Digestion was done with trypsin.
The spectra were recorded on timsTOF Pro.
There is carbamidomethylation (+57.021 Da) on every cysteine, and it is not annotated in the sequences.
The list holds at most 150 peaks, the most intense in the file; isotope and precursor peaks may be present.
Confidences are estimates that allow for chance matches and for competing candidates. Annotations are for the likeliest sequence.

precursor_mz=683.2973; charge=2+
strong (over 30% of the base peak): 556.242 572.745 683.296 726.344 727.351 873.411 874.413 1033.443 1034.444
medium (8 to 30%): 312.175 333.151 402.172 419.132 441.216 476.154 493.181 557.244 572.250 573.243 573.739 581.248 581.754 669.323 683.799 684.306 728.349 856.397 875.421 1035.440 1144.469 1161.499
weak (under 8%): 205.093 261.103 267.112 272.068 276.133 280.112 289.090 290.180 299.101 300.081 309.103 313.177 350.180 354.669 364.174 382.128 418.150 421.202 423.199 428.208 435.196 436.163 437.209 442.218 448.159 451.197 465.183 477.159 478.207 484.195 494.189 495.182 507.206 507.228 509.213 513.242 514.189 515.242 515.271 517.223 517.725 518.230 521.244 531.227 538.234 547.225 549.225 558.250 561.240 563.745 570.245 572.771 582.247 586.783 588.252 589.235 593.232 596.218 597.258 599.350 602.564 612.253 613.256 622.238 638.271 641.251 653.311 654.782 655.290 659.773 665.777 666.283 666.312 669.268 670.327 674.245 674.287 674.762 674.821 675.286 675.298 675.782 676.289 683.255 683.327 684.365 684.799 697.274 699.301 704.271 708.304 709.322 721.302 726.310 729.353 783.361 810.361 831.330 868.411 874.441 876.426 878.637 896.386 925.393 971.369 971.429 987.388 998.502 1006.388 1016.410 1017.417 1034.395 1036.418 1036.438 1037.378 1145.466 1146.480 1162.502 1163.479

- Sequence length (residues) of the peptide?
  11 residues.

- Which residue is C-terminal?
  Arginine (R).

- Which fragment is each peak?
  312.18 y2 +HR, 441.22 y3 +E, 556.24 y4 +D, 669.32 y5 +L, 726.34 y6 +G, 873.41 y7 +F, 437.21 y7 2+, 1033.44 y8 +C, 517.22 y8 2+, 1161.50 y9 +Q, 581.25 y9 2+, 654.78 y10 2+ +F, 205.09 b2 +GF, 333.15 b3 +Q, 493.18 b4 +C, 697.27 b6 +FG, 538.23 y4-H2O, 709.32 y6-NH3, 354.67 y6-H2O 2+, 428.21 y7-H2O 2+, 1016.41 y8-NH3, 1144.47 y9-NH3, 572.25 y9-H2O 2+, 572.75 y9-NH3 2+, 476.15 b4-NH3, 622.24 b5-H2O, 1036.42 b9-H2O, 465.18 a4, 674.29 prec-H2O 2+, 683.30 prec 2+, 276.13 internal FQ, 436.16 internal FQC, 478.21 internal CFGL, 313.18 y2 isotope, 442.22 y3 isotope, 477.16 b4-NH3 isotope, 494.19 b4 isotope, 517.73 y8 2+ isotope, 518.23 y8 2+ 2nd isotope, 557.24 y4 isotope, 558.25 y4 2nd isotope, 573.24 y9-NH3 2+ isotope, 581.75 y9 2+ isotope, 655.29 y10 2+ isotope, 670.33 y5 isotope, 683.80 prec 2+ isotope, 684.31 prec 2+ 2nd isotope, 727.35 y6 isotope, 728.35 y6 2nd isotope, 729.35 y6 3rd isotope, 874.41 y7 isotope, 875.42 y7 2nd isotope, 876.43 y7 3rd isotope, 1034.44 y8 isotope, 1035.44 y8 2nd isotope, 1036.44 y8 3rd isotope, 1145.47 y9-NH3 isotope, 1162.50 y9 isotope

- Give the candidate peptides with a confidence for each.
  GFQCFGLDEHR
How sure: 99%
Other candidates: none found

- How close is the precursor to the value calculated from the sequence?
  Calculated m/z: 683.3039; error: -9.6 ppm.

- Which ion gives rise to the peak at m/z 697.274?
  The signal at m/z 697.274 is annotated b6: the first 6 residues (GFQCFG), charge 1+.

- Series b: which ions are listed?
  b2, b3, b4 and b6.